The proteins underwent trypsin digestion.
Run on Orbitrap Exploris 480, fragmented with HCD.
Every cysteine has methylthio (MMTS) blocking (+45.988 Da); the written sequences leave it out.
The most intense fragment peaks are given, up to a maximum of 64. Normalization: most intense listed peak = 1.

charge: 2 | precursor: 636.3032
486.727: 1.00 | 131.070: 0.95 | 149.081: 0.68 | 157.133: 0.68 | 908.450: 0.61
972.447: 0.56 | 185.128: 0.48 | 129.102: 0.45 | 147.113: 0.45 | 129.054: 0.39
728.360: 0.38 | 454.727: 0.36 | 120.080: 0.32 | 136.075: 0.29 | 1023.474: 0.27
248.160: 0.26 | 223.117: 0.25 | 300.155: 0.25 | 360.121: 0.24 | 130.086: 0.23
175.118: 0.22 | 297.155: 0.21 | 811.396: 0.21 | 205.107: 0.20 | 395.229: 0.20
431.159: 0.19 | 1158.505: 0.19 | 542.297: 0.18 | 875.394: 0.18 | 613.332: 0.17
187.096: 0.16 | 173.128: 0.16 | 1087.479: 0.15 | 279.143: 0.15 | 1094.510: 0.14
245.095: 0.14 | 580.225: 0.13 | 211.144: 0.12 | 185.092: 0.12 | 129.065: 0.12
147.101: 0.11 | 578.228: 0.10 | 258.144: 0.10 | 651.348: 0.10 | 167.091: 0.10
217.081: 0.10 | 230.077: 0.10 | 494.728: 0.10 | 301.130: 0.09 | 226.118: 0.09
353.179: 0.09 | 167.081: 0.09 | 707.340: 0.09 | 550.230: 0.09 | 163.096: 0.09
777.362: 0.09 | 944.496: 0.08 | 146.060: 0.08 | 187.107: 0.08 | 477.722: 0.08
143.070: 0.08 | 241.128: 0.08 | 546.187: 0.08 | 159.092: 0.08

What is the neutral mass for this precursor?
Taking the proton mass 1.00728 off the m/z and then multiplying by 2 gives 1270.592 Da.

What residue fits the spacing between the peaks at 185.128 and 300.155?
Difference 115.027, in line with aspartate (D) (residue mass 115.027).

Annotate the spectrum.
147.113 -> y1; 248.160 -> y2; 395.229 -> y3; 542.297 -> y4; 613.332 -> y5; 728.360 -> y6; 875.394 -> y7; 972.447 -> y8; 486.727 -> y8^2; 1087.479 -> y9; 1158.505 -> y10; 185.128 -> b2; 300.155 -> b3; 129.102 -> y1-18; 130.086 -> y1-17; 811.396 -> y7-64; 908.450 -> y8-64; 454.727 -> y8-64^2; 477.722 -> y8-18^2; 1023.474 -> y9-64; 1094.510 -> y10-64; 157.133 -> a2; 360.121 -> internal-DPM(+15.99); 431.159 -> internal-ADPM(+15.99); 578.228 -> internal-PM(+15.99)DAF; 120.080 -> imm F

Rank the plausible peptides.
IADPM(+15.99)DAFFTK - 99%

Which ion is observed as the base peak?
mz=486.727; ion=y8^2; description=the last 8 residues (PMDAFFTK), charge 2+

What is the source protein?
Uncharacterized protein (AXG93_891s1010, A0A176VLT1), residues 335 to 345 (other genes whose proteins hold it: 1).

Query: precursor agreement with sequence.
By calculation the m/z is 636.3025, which means an error of +1.2 ppm.